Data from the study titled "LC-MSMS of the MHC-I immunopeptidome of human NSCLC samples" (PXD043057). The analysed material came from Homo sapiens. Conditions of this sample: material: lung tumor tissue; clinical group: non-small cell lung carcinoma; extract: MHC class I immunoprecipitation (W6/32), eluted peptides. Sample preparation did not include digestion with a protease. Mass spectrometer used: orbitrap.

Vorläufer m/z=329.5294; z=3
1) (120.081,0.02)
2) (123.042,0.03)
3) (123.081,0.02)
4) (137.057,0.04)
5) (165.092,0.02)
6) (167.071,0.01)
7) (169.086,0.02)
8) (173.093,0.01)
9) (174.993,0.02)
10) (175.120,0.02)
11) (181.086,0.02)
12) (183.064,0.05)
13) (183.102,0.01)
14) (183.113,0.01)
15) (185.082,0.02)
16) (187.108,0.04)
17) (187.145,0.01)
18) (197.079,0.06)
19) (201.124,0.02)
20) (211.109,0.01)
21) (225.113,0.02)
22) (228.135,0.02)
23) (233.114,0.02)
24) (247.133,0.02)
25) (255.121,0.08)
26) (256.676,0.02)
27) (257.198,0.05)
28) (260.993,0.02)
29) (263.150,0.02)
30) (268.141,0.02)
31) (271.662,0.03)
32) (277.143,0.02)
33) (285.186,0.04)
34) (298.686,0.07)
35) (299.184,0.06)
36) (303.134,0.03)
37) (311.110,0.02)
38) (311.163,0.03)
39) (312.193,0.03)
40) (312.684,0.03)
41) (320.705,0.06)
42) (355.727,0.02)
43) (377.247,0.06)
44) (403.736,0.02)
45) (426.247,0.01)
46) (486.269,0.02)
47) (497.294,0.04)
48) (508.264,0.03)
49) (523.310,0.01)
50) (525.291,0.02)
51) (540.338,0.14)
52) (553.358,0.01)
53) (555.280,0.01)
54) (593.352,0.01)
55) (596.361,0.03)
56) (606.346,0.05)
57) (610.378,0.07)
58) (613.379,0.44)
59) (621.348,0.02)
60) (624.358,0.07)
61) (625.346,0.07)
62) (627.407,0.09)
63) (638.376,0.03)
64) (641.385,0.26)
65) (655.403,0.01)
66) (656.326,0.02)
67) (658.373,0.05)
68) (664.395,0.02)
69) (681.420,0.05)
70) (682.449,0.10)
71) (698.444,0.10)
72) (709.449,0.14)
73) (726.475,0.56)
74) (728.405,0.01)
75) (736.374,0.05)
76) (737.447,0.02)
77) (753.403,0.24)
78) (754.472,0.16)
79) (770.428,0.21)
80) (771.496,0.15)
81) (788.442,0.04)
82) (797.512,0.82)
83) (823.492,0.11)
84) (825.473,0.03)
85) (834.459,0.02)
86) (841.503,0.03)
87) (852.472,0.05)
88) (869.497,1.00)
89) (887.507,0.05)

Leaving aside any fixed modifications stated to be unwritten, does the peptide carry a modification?
No, none to report.

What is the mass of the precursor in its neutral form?
Mass (neutral) 985.566 Da, computed as (m/z − 1.00728) × 3.

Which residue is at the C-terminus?
Valine (V)

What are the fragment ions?
869.497 is b_7, 726.475 is a_6, 641.385 is b_5, 754.472 is b_6, 540.338 is b_4, 624.358 is b_5-NH3, 887.507 is y_7, 852.472 is b_7-NH3, 312.193 is b_5-H2O 2+, 312.684 is b_5-NH3 2+, 841.503 is a_7, 233.114 is y_2, 228.135 is b_2, 486.269 is internal RTLD, 737.447 is b_6-NH3, 523.310 is b_4-NH3, 211.109 is b_2-NH3, 426.247 is b_7-H2O 2+

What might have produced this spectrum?
VQRRTLDV
Match confidence: firm
Close rivals: none in contention

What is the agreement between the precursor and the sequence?
By calculation the m/z is 329.5296, which means an error of -0.5 ppm.

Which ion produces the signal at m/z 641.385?
That's b_5 at m/z 641.385, in other words the first 5 residues (VQRRT), charge 1+.

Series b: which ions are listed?
b2, b4, b5, b6 and b7.

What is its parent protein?
Extended synaptotagmin-2 (ESYT2, A0FGR8), residues 865 to 872.